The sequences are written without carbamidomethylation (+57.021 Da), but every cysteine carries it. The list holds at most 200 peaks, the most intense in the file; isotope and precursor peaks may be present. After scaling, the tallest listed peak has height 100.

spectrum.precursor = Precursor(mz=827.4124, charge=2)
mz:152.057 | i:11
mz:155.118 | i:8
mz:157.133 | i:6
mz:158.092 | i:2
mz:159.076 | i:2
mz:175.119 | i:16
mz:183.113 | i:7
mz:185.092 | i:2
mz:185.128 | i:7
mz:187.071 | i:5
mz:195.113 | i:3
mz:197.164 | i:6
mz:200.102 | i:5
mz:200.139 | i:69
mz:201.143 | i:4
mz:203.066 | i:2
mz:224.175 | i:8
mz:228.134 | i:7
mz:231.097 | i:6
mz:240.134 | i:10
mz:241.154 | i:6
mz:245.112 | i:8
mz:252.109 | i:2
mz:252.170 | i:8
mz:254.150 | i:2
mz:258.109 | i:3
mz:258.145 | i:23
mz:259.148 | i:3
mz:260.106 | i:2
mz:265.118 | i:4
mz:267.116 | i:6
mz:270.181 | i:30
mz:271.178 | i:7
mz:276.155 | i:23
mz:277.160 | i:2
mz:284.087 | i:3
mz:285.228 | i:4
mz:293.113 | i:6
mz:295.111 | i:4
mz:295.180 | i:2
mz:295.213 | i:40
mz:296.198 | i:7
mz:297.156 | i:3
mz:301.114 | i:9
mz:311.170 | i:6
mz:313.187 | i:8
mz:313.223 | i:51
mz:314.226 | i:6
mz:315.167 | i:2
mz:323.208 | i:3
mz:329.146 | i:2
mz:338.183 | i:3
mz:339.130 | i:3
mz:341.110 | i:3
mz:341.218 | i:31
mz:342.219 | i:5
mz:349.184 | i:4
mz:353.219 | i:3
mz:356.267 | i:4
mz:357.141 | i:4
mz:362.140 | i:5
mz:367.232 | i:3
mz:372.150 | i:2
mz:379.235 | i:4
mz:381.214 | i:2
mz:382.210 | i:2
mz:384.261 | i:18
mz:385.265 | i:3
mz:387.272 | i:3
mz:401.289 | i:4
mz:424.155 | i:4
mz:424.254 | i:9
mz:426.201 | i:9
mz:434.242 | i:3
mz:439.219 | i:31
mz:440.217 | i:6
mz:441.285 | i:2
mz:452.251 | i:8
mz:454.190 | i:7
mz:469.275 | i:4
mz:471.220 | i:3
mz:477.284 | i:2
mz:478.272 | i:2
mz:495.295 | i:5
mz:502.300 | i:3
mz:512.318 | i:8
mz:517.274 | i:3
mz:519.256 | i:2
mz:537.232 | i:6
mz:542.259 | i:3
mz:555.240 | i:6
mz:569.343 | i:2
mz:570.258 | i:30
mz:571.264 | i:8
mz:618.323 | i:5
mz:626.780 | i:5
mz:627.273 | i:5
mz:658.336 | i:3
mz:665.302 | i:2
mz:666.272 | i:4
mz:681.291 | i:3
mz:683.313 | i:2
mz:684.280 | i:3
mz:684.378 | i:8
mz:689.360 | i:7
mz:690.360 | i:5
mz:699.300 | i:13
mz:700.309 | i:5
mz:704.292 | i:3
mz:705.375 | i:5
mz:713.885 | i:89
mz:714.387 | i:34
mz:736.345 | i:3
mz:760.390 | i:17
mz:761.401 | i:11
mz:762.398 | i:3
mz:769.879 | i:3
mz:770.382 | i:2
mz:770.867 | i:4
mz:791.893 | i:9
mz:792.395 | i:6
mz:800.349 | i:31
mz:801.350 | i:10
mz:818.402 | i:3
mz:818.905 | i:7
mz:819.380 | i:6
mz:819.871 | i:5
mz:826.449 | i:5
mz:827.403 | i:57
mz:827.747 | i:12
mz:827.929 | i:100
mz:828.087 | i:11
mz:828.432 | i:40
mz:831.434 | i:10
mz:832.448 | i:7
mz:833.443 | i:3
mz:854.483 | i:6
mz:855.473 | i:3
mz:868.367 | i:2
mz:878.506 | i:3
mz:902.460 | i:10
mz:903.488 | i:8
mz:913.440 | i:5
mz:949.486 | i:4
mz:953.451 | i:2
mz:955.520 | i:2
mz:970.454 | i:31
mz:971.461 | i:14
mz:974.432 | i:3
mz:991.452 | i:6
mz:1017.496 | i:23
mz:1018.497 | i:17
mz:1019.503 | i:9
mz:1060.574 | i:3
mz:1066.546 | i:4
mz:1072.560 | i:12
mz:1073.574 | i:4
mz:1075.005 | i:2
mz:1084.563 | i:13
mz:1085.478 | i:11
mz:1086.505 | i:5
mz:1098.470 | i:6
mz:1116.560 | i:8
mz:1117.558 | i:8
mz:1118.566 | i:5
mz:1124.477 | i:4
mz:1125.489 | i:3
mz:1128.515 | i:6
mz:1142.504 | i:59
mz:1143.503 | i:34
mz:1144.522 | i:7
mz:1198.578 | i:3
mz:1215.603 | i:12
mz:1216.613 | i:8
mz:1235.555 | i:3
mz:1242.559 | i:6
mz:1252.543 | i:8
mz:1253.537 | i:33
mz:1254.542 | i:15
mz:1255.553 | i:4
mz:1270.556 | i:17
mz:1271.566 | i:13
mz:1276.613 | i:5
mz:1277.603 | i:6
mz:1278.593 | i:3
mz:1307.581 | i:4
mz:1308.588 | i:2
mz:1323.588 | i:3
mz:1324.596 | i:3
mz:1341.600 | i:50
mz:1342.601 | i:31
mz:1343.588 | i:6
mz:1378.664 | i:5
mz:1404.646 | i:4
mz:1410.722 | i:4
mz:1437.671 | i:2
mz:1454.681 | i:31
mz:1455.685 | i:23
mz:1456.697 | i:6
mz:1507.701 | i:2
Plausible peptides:
* AKLAQGDGITEMYEK 99%
Mods: none
Elemental formula: C71H116N18O25S
Calculated monoisotopic mass: 1652.8080 Da
Precursor error: +1.4 ppm
Share of listed intensity explained: 49%
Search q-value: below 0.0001
Taxon: Ruegeria pomeroyi
Peaks accounted for: 157.133 (internal-LA-CO), 183.113 (b2-NH3), 185.128 (internal-LA), 200.102 (internal-AQ), 200.139 (b2), 201.143 (b2 M+1), 231.097 (internal-TE), 258.145 (y2-H2O), 259.148 (y2-H2O M+1), 265.118 (internal-YE-CO), 267.116 (internal-MY-CO), 276.155 (y2), 277.160 (y2 M+1), 285.228 (a3), 293.113 (internal-YE), 295.111 (internal-MY), 295.213 (b3-H2O), 296.198 (b3-NH3), 301.114 (internal-QGD), 313.187 (internal-LAQ), 313.223 (b3), 314.226 (b3 M+1), 356.267 (a4), 362.140 (internal-TEM), 367.232 (b4-NH3), 372.150 (internal-AQGD), 384.261 (b4), 385.265 (b4 M+1), 424.155 (internal-EMY), 439.219 (y3), 441.285 (internal-KLAQ), 495.295 (b5-NH3), 512.318 (b5), 569.343 (b6), 570.258 (y4), 571.264 (y4 M+1), 626.780 (y11-H2O++), 627.273 (y11-NH3++), 681.291 (y5-H2O), 699.300 (y5), 700.309 (y5 M+1), 791.893 (y14++), 792.395 (y14++ M+1), 800.349 (y6), 801.350 (y6 M+1), 818.402 (precursor-H2O++), 818.905 (precursor-NH3++), 913.440 (y7), 955.520 (b10), 970.454 (y8), 971.461 (y8 M+1), 1066.546 (b11-H2O), 1084.563 (b11), 1085.478 (y9), 1142.504 (y10), 1143.503 (y10 M+1), 1198.578 (b12-NH3), 1215.603 (b12), 1216.613 (b12 M+1), 1252.543 (y11-H2O), 1253.537 (y11-NH3), 1254.542 (y11-NH3 M+1), 1255.553 (y11-NH3 M+2), 1270.556 (y11), 1271.566 (y11 M+1), 1323.588 (y12-H2O), 1324.596 (y12-H2O M+1), 1341.600 (y12), 1342.601 (y12 M+1), 1378.664 (b13), 1454.681 (y13), 1455.685 (y13 M+1), 1456.697 (y13 M+2), 1507.701 (b14)
Probable second peptide in the scan: ADSTCVDAAAATAAAER, charge 2, m/z 825.87; its peaks: 175.119 (y1), 187.071 (b2), 517.274 (y5), 618.323 (y6), 689.360 (y7), 760.390 (y8), 831.434 (y9), 1017.496 (y11), 1116.560 (y12)

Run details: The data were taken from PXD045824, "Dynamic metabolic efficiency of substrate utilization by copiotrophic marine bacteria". The study's record names Alteromonas macleodii and Ruegeria pomeroyi DSS-3. Experimental condition: strain: DSS-3; material: cells; medium: glucose + acetate. enzyme=trypsin. The mass spectrometer was Orbitrap Fusion.